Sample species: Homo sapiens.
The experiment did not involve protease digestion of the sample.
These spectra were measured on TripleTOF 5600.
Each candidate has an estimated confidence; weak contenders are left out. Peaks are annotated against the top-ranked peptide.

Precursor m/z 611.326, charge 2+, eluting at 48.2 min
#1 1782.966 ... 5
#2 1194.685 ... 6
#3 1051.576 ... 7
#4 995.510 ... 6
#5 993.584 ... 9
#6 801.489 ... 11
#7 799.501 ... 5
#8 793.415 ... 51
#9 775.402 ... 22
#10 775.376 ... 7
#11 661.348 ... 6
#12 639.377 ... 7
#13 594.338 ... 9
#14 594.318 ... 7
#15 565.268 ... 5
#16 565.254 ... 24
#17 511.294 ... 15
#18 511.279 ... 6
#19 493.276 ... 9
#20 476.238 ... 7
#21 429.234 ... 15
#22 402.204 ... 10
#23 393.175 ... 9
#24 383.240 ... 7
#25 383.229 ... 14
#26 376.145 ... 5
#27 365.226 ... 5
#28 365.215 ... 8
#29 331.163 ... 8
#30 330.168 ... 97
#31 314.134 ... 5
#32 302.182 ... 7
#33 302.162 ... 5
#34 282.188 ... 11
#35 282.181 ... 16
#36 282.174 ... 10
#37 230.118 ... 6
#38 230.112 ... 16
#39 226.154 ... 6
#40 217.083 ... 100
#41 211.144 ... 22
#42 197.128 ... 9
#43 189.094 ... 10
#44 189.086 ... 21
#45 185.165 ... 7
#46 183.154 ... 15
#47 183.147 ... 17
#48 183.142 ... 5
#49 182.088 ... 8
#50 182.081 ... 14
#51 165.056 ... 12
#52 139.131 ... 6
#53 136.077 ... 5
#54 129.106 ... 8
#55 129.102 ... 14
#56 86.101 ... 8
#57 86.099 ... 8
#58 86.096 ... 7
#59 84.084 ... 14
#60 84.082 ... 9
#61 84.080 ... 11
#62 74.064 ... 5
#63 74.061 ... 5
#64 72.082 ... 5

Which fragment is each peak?
72.082	imm V
74.061	imm T
86.096	imm L/I
136.077	imm Y
182.081	y1
189.086	a2
197.128	internal VP
211.144	internal PI
217.083	b2
282.181	internal PIA
330.168	b3
331.163	internal TQT
383.229	internal PIAT
393.175	y3-18
429.234	b4
511.294	internal PIATQ
565.268	y5-18
639.377	b6
775.402	y7-18
793.415	y7

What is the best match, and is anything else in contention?
1. SELVPIATQTY (very strong, 99%)

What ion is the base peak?
Identity of m/z 217.083: b2 - the first 2 residues (SE), charge 1+.